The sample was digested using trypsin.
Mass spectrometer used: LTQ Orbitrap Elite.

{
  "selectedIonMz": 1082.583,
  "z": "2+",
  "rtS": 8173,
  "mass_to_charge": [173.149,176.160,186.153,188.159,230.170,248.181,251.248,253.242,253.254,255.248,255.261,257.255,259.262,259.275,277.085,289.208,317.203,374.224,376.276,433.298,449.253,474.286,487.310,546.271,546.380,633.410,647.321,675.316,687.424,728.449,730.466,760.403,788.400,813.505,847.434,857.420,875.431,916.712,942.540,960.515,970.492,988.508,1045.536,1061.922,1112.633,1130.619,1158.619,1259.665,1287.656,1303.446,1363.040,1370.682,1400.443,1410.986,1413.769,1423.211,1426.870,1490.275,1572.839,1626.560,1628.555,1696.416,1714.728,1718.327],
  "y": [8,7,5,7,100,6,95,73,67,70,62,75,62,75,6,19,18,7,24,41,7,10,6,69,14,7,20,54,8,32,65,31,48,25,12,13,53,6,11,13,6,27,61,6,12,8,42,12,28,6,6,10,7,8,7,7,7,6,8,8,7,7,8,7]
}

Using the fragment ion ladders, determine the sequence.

The precursor, m/z 1082.583 with charge state 2+, has neutral mass 2163.151 Da.

y ions in order from the C-terminus, measured from water plus a proton (19.018):
y1 376.276: +357.258 = K(+229.16)
y2 433.298: +57.022 = G
y3 546.380: +113.082 = L/I
y4 633.410: +87.030 = S
y5 730.466: +97.056 = P
Subtracting the last y ion from MH+: 1433.69 = an unassigned stretch

For the b series, read from the N-terminus and start from a proton (1.007):
b1 317.203: +316.196 = S with the terminal +229.16
b2 374.224: +57.021 = G
b4 546.271: +172.047 = a gap (could be D + G, in either order)
b5 675.316: +129.045 = E
b6 788.400: +113.084 = L/I
b7 875.431: +87.031 = S
b8 988.508: +113.077 = L/I
b9 1045.536: +57.028 = G
b10 1158.619: +113.083 = L/I
b11 1287.656: +129.037 = E

Joining the ladders at b 1287.656 and y 730.466: 147.04 = M(+15.99)

Together the steps give (+229.16)-SG[172.047 Da]ELSLGLEM(+15.99)PSLGK(+229.16), with each open stretch written as its mass. Any L could be I.

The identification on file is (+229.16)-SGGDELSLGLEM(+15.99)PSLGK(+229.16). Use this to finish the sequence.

- GD: calculated 172.048, observed 172.047
Peptide mass: 2163.150 Da (calculated).

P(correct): 99%
Marked peaks:
- 230.170: intact tag
- 289.208: a1+
- 317.203: b1+
- 374.224: b2+
- 376.276: y1+
- 433.298: y2+
- 546.271: b4+
- 546.380: y3+
- 633.410: y4+
- 647.321: a5+
- 675.316: b5+
- 730.466: y5+
- 760.403: a6+
- 788.400: b6+
- 813.505: y6-CH4SO+
- 847.434: a7+
- 857.420: b7-H2O+
- 875.431: b7+
- 942.540: y7-CH4SO+
- 960.515: a8+
- 988.508: b8+
- 1045.536: b9+
- 1130.619: a10+
- 1158.619: b10+
- 1259.665: a11+
- 1287.656: b11+